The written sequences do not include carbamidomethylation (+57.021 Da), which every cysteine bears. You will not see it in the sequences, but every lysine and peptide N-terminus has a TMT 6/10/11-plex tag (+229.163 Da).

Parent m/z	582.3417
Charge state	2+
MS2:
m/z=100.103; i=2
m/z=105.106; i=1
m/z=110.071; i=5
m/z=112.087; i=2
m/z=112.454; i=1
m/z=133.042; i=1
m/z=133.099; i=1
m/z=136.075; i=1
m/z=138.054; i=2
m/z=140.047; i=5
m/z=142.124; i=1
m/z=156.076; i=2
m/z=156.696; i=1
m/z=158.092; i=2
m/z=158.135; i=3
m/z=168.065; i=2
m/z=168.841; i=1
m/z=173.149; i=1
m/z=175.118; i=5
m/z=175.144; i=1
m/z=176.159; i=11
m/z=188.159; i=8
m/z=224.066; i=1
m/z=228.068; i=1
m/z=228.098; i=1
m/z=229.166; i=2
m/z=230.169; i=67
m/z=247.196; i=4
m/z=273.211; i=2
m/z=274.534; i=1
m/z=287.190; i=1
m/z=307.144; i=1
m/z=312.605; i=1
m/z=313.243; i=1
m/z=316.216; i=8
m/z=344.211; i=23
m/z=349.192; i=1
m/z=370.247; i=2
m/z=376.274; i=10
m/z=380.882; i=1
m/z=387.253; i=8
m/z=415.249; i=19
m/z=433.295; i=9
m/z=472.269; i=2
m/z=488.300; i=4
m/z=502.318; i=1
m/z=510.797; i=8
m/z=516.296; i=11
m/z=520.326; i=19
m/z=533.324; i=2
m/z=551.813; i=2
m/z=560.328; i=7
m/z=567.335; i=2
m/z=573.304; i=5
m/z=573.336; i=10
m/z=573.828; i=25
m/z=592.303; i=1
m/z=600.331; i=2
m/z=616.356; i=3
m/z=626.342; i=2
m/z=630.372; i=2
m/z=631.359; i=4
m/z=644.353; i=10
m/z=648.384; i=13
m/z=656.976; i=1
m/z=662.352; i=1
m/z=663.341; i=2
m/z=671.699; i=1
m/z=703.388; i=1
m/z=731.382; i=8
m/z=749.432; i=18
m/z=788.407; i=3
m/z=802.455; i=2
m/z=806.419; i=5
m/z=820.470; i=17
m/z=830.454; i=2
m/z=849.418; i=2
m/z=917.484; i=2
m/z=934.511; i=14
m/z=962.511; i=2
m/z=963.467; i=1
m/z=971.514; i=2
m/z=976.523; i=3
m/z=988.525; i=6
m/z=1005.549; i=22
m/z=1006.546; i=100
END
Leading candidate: NATQSGK (near certain, 99%)
Modified residues: only the fixed ones
Chemical formula: C43[13C]8H88N12[15N]2O16
Monoisotopic mass: 1162.6712 Da
Error: -2.0 ppm
Intensity explained: 52%
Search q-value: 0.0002
Protein match: Serpin domain-containing protein (NEMVEDRAFT_v1g186693, A7S7S1)
Precursor neutral mass: 1162.669 Da
Order taken from the database: none
Assigned peaks: 230.17 = whole tag; 316.22 = a1; 344.21 = b1; 376.27 = y1; 387.25 = a2; 415.25 = b2; 433.30 = y2; 488.30 = a3; 502.32 = y3-H2O; 516.30 = b3; 520.33 = y3; 573.34 = parent-H2O^2+; 573.83 = parent-NH3^2+; 616.36 = a4; 626.34 = b4-H2O; 630.37 = y4-H2O; 631.36 = y4-NH3; 644.35 = b4; 648.38 = y4; 703.39 = a5; 731.38 = b5; 749.43 = y5; 788.41 = b6; 802.46 = y6-H2O; 820.47 = y6

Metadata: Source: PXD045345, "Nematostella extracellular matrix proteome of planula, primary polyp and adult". The biological material was derived from Nematostella vectensis. Recorded for this sample: material: decellularized mesoglea (extracellular matrix). Protease used: trypsin. Run on Q Exactive.